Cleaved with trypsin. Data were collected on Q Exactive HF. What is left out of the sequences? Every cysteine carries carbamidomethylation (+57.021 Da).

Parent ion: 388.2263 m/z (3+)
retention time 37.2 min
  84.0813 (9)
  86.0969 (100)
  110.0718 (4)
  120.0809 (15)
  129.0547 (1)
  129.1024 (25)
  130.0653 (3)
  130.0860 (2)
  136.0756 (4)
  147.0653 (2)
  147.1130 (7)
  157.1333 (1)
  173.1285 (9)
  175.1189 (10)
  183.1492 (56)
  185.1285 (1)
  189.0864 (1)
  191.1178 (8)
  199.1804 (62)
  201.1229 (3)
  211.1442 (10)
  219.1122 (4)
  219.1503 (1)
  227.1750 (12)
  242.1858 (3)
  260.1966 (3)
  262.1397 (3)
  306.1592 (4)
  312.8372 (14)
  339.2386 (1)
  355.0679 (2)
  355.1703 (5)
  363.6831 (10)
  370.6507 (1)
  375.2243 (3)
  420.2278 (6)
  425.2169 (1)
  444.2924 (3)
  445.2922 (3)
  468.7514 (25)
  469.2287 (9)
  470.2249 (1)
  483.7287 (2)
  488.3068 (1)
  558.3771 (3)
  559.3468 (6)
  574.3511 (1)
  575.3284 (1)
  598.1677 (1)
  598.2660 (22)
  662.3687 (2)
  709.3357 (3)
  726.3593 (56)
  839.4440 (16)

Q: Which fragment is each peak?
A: 175.1189 (y1), 306.1592 (y2), 598.2660 (y4), 726.3593 (y5), 363.6831 (y5++), 839.4440 (y6), 420.2278 (y6++), 468.7514 (y7++), 312.8372 (y7+++), 227.1750 (b2), 709.3357 (y5-NH3), 355.1703 (y5-NH3++), 199.1804 (a2), 183.1492 (internal IP-CO), 211.1442 (internal IP), 242.1858 (internal IK), 339.2386 (internal PIK), 84.0813 (K-NH3 immonium), 86.0969 (L/I immonium), 136.0756 (Y immonium)

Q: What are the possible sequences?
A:
1. LIPIKEYMR [0.99]